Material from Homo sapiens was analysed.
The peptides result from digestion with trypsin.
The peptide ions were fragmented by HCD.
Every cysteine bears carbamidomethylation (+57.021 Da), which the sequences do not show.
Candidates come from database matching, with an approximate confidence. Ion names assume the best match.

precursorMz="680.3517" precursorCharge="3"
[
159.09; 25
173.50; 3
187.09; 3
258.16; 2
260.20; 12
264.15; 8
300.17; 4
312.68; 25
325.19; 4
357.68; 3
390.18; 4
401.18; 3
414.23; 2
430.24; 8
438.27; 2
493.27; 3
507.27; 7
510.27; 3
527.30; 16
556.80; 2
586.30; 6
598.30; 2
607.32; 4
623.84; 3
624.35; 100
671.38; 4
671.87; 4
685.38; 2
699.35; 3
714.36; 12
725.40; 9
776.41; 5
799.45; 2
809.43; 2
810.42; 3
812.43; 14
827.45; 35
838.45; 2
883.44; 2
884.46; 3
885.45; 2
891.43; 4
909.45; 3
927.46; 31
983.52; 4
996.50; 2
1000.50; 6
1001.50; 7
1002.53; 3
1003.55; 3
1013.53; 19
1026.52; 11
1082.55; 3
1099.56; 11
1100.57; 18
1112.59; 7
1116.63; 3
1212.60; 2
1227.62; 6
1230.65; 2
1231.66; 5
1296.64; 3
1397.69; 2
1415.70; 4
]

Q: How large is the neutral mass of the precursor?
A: 2038.033 Da, which is the difference m/z − 1.00728 multiplied by 3.

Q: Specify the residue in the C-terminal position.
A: R (arginine).

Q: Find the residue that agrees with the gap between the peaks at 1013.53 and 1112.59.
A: Here the gap is 99.06, a match for valine (V) with its residue mass of 99.07.

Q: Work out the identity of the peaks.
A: 624.35 is y6, 827.45 is b7, 927.46 is y9, 312.68 is y6(2+), 159.09 is imm(W), 1013.53 is b8, 527.30 is y5, 812.43 is y8, 714.36 is b6, 1026.52 is y10, 725.40 is y7, 430.24 is y4, 264.15 is y5(2+), 507.27 is b8(2+), 1112.59 is b9, 586.30 is b5, 1227.62 is b10, 607.32 is y6-NH3, 390.18 is b3, 1415.70 is b12, 325.19 is PVQ internal, 300.17 is LW internal, 357.68 is b6(2+), 1296.64 is b11-H2O, 401.18 is WVD internal, 810.42 is b7-NH3, 699.35 is b12-H2O(2+), 909.45 is y9-H2O, 510.27 is y5-NH3, 996.50 is b8-NH3, 809.43 is b7-H2O, 1397.69 is b12-H2O, 1212.60 is y11, 556.80 is b9(2+), 438.27 is PVQL internal, 414.23 is b7(2+), 799.45 is a7

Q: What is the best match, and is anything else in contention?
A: KTCPVQLWVDSTPPPGTR
Probability: 99%